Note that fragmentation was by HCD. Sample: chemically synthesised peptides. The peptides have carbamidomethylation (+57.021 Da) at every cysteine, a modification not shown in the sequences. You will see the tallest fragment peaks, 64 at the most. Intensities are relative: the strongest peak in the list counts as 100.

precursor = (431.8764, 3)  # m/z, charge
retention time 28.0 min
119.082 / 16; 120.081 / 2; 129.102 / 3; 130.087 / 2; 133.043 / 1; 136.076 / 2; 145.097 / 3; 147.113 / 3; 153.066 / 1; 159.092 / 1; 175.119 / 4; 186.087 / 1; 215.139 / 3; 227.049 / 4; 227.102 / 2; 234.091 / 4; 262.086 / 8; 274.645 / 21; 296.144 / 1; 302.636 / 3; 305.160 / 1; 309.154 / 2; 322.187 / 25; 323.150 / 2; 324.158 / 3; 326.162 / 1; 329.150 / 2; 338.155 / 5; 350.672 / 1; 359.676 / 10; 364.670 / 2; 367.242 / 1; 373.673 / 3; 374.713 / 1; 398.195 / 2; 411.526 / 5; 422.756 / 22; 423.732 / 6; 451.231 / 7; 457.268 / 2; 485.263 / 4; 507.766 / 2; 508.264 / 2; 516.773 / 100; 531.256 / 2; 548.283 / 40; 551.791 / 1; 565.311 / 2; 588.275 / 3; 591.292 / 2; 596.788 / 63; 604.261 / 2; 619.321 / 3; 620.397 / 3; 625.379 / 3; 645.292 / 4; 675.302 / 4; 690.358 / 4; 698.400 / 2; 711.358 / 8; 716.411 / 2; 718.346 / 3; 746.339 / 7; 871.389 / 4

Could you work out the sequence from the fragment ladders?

Precursor: m/z 431.8764; charge: 3+; neutral mass: 1292.607 Da.

y series, reading in from the C-terminus, initial value water plus a proton (19.018):
y1 175.119: +156.101 = R
y2 322.187: +147.068 = F
y3 451.231: +129.044 = E
y4 548.283: +97.052 = P
y5 619.321: +71.038 = A
y6 690.358: +71.037 = A
Intact peptide (MH+) less the final y ion: 603.26 = unidentified residues

The b ladder begins at 1.007 (a proton) and is read from the N-terminus:
b2 262.086: +261.079 = a mass that would fit C(+57.02) + T, or M(+15.99) + N
b4 604.261: +342.175 = a mass that would fit R + W
b5 675.302: +71.041 = A
b6 746.339: +71.037 = A

That gives [261.079][342.175]AAPEFR; these steps do not settle the rest.

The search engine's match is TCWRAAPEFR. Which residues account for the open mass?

Gap 261.079 -> TC[+57.0215] (261.078)
Gap 342.175 -> WR (342.180)
The peptide's calculated mass is 1292.608 Da.

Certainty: 99%
Explained peaks: 120.08: imm F, 133.04: imm C(cam), 159.09: imm W, 175.12: y1, 227.10: internal-PE, 234.09: a2, 262.09: b2, 274.65: y4²⁺, 302.64: b4²⁺, 305.16: y2-NH3, 322.19: y2, 329.15: b5-H2O²⁺, 338.16: b5²⁺, 364.67: b6-H2O²⁺, 373.67: b6²⁺, 398.20: y9³⁺, 423.73: y7²⁺, 451.23: y3, 485.26: internal-WRAA, 507.77: y8-H2O²⁺, 508.26: y8-NH3²⁺, 516.77: y8²⁺, 531.26: y4-NH3, 548.28: y4, 588.28: y9-NH3²⁺, 596.79: y9²⁺, 604.26: b4, 619.32: y5, 675.30: b5, 690.36: y6, 718.35: a6, 746.34: b6